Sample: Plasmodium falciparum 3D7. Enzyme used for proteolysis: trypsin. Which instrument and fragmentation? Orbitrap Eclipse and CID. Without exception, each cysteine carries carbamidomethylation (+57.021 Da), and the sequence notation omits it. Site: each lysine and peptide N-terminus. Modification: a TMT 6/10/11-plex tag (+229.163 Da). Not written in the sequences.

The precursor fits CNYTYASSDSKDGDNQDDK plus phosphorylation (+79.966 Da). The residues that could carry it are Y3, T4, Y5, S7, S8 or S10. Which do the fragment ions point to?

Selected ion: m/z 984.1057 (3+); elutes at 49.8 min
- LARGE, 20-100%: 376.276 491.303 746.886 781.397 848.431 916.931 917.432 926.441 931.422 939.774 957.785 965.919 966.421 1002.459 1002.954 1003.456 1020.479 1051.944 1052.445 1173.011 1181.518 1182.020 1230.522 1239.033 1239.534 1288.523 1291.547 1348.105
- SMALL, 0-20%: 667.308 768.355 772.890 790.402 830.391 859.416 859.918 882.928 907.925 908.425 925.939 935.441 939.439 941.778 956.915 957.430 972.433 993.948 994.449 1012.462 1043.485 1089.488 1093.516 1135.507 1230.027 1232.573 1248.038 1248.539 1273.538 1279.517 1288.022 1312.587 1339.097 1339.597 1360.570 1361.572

There is a fit between y10++ at 830.391 and b9 at 1291.547 and S10, and none between y10++ at 830.391 and b9 at 1291.547 and S8. The ions y10++ at 830.391, b7 at 1089.488 and b9 at 1291.547 fit S10 and not S7. With the modification on S10 there is a fit to y10++ at 830.391, b5 at 931.422 and b9 at 1291.547; with it on Y5 there is not. The modification lies on S10, hence CNYTYASSDS(ph)KDGDNQDDK.

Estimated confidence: confident
Identified fragments:
ion	m/z
y1	376.28
y2	491.30
y5	848.43
y7	1020.48
y8	1135.51
y9++	746.89
y10++	830.39
b3	667.31
b4	768.36
b5	931.42
b6	1002.46
b7	1089.49
b9	1291.55
b12++	965.92
b14++	1051.94
b18++	1288.02
y7-NH3	1003.46
y10-H3PO4++	781.40
y13-H3PO4++	925.94
y13-NH3++	966.42
y16-H3PO4++	1093.52
b9-H2O	1273.54
b10-H3PO4	1360.57
b11-H3PO4++	859.42
b12-H3PO4++	916.93
b12-H2O++	956.92
b14-H3PO4++	1002.95
b17-H3PO4++	1181.52
b18-H3PO4++	1239.03
b18-NH3++	1279.52
b11-H3PO4++ isotope	859.92
b12-H3PO4++ isotope	917.43
y13-H3PO4++ isotope	926.44
b14++ isotope	1052.45
b17-H3PO4++ isotope	1182.02
b18-H3PO4++ isotope	1239.53
b18++ isotope	1288.52
b10-H3PO4 isotope	1361.57